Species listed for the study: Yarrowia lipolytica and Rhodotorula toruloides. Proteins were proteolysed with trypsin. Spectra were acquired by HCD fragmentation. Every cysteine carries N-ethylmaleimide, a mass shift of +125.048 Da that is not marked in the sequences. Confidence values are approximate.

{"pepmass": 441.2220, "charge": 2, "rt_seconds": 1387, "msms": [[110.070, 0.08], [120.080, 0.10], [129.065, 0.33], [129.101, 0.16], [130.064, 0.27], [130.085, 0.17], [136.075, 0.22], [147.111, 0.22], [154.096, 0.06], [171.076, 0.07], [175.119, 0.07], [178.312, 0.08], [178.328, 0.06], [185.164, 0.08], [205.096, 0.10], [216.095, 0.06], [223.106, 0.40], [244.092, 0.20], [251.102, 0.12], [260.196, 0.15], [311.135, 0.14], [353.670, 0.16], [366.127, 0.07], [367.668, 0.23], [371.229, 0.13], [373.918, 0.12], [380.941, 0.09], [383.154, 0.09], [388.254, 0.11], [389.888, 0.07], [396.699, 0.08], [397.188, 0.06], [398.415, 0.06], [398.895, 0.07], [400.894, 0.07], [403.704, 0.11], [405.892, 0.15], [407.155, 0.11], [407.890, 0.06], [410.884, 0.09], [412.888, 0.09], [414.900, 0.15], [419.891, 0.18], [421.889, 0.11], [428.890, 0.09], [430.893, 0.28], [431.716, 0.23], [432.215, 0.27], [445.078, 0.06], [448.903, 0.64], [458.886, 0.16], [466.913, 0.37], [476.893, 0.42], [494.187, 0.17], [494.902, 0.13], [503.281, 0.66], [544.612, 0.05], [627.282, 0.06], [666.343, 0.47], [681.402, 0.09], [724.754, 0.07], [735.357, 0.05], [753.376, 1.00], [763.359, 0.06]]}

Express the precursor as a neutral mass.
From (m/z − 1.00728) × 2 we get 880.429 Da.

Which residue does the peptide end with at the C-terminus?
The residue is lysine (K).

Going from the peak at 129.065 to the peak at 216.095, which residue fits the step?
The spacing of 87.030 matches serine (S), whose residue mass is 87.032.

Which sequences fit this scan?
1. GASYDQIK | 99%

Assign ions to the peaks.
y6+	753.376
y4+	503.281
y5+	666.343
b2+	129.065
precursor-H2O++	432.215
y1+	147.111
immonium Y	136.075
y1-NH3+	130.085
b5+	494.187
y1-H2O+	129.101
y2+	260.196
y3-NH3+	371.229
y3+	388.254
y7-H2O++	403.704
int. YDQ	407.155
int. SYD	366.127
b3+	216.095
y6-H2O+	735.357